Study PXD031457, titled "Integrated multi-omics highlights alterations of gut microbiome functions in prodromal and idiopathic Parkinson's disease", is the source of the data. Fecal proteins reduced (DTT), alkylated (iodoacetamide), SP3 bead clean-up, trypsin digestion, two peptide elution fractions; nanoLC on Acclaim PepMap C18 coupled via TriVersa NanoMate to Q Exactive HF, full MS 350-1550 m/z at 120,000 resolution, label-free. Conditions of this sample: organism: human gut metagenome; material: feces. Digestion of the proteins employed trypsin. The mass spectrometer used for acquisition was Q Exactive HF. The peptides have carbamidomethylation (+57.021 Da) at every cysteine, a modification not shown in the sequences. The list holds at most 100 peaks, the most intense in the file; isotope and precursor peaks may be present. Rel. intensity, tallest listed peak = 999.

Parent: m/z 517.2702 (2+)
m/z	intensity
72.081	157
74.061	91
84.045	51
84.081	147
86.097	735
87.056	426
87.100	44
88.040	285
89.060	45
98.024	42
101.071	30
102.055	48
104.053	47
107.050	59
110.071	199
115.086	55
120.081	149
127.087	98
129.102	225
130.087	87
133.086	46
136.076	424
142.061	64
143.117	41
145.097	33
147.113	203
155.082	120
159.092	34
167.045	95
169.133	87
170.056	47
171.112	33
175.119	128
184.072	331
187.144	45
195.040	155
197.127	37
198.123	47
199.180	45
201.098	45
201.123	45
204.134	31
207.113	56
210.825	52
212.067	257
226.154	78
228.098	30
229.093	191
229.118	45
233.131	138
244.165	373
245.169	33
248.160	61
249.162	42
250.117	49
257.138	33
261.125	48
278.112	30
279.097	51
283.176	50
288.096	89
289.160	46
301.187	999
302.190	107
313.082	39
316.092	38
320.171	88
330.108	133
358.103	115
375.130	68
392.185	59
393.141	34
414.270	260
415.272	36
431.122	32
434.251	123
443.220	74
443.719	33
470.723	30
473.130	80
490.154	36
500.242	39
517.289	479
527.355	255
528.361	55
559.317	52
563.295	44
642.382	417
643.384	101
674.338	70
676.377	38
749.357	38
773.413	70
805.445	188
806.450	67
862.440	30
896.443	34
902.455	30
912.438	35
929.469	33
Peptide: NNYDLIGPK (0.99)
Modifications: none | Elemental formula: C46H72N12O15 | Monoisotopic mass: 1032.5240 Da | Precursor mass error: +1.8 ppm | Share of listed intensity explained: 60% | Bond coverage: 7 of 8 | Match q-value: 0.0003 | Observed mass: 1032.526 Da
Peak identities: y3 301.187, imm L/I 86.097, a1 87.056, imm Y 136.076, y6 642.382, y2 244.165, imm D 88.040, y4 414.270, b2-NH3 212.067, y5 527.355, y1-H2O 129.102, y1 147.113, b2 229.093, y7 805.445, imm K-NH3 84.081, internal GP 155.082, y3+i 302.190, y6+i 643.384, internal GP-CO 127.087, y1-NH3 130.087, y2-H2O 226.154, b3-NH3 375.130, y7+i 806.450, y5+i 528.361, internal YD 279.097, y3-H2O 283.176, internal NY-CO 250.117, a2 201.098, internal DL 229.118, internal DL-CO 201.123, imm L/I+i 87.100, internal IG-CO 143.117, y4+i 415.272, b4-NH3 490.154, internal NYD 393.141, y2+i 245.169, internal IG 171.112, y8-NH3 902.455, internal NY 278.112